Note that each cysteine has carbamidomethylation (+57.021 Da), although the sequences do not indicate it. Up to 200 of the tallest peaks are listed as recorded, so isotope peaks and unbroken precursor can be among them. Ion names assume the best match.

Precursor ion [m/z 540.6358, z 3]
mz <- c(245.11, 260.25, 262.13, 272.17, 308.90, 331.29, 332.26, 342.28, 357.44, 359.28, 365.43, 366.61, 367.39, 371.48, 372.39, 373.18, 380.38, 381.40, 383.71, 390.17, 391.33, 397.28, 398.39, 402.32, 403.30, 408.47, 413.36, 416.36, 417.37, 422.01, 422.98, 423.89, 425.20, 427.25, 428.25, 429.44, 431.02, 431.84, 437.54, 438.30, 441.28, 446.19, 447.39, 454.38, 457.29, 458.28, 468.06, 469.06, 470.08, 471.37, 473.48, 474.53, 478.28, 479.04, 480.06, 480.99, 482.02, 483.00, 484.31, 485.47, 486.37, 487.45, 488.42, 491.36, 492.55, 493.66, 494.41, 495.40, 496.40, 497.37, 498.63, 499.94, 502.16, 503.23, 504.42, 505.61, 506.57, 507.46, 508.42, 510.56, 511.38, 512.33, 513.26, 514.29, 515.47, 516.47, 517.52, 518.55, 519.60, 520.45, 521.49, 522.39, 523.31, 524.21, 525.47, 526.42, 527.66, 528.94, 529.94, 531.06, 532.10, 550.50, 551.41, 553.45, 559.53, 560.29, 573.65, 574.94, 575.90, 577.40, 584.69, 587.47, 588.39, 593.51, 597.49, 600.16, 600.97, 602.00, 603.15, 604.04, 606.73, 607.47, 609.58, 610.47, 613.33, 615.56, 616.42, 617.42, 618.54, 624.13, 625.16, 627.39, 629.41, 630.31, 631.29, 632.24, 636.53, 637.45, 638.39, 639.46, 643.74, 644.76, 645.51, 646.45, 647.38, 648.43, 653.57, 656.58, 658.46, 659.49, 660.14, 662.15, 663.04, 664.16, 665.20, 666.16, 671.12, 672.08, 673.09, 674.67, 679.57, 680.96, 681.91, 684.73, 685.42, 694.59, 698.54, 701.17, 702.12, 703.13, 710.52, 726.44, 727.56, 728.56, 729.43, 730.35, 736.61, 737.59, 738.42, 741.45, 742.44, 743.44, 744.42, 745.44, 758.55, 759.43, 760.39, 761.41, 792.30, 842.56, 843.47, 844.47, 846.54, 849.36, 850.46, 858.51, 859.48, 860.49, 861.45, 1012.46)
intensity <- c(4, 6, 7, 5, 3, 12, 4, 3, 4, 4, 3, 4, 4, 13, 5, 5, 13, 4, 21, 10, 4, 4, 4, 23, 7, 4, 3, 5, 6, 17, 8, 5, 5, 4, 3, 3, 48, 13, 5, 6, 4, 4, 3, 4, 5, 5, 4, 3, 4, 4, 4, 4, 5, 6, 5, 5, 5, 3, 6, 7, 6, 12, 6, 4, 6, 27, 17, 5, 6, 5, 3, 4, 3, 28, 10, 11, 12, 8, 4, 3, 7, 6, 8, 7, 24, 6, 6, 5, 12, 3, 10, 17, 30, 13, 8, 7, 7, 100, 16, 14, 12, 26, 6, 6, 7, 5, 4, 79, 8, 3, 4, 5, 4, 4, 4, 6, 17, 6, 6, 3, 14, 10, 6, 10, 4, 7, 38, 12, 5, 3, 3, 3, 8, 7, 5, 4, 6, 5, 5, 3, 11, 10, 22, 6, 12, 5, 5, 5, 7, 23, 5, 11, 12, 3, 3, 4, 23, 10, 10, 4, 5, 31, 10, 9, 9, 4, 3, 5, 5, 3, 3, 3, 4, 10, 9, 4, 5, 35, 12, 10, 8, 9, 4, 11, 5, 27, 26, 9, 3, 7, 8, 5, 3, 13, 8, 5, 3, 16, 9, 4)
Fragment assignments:
431.02,y8++ or b8++
616.42,y6+
737.59,b14++
680.96,b13++
503.23,b4+
759.43,y7+
515.47,y5+
402.32,y4+
645.51,b12++
860.49,y8+
380.38,y7++
331.29,y3+
617.42,y6+ iso1
647.38,b6+
487.45,y9++
504.42,b4+ iso1
390.17,b3+
843.47,b8-H2O+ or y8-NH3+
262.13,b2+
403.30,y4+ iso1
516.47,y5+ iso1
648.43,b6+ iso1
391.33,b3+ iso1
Best candidate: FNQIGSLTE(+14.02)TLAAIK
Reliability: very likely, 90%
Calculated monoisotopic mass: 1618.8930 Da; Mass error: -4.6 ppm; Explained intensity: 23%; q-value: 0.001

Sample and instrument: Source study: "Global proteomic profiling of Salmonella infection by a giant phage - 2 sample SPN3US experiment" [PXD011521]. The enzyme used for digestion was trypsin. The mass spectrometer used for acquisition was LTQ Orbitrap Velos. Fragment masses are of low resolution, good to about 0.5 m/z.